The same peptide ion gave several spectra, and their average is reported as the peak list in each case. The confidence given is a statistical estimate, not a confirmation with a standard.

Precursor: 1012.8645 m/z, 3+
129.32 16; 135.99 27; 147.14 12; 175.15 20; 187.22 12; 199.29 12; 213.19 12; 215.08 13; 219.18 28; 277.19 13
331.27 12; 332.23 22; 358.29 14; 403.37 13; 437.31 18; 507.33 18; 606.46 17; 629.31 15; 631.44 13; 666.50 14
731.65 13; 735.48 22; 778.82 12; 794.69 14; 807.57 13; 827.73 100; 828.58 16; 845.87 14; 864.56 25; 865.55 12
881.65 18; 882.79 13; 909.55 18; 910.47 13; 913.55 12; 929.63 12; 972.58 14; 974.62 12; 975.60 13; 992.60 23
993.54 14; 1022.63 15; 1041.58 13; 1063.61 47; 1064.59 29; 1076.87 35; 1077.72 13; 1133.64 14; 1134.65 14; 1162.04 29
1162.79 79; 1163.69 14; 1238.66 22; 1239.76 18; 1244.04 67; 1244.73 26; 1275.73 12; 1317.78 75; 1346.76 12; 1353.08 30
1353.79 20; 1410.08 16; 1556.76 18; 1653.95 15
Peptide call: FALAFYGNPTRPQ[Deamidated]LIALVAQEEVTSSGR - 0.55 or FALAFYGN[Deamidated]PTRPQLIALVAQEEVTSSGR - 0.45
Localization is not certain.
Ions assigned under the best match:
y1 175.15
b2 219.18
b3 332.23
b4 403.37
y5 507.33
y6 606.46
y7 735.48
y8 864.56
y8 13C 865.55
b16++ 881.65
y9-H2O 974.62
y9-NH3 975.60
y9 992.60
y9 13C 993.54
y10 1063.61
y20++ 1076.87
y22++ or y11 1162.79
b11 1238.66
b11 13C 1239.76
y23++ 1244.04
y12 1275.73
y24++ 1317.78
y13 1346.76
y26++ 1410.08

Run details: Organism(s): Zea mays. Precursor fragmentation: HCD. The fragment scans are low resolution (about ±0.5 m/z).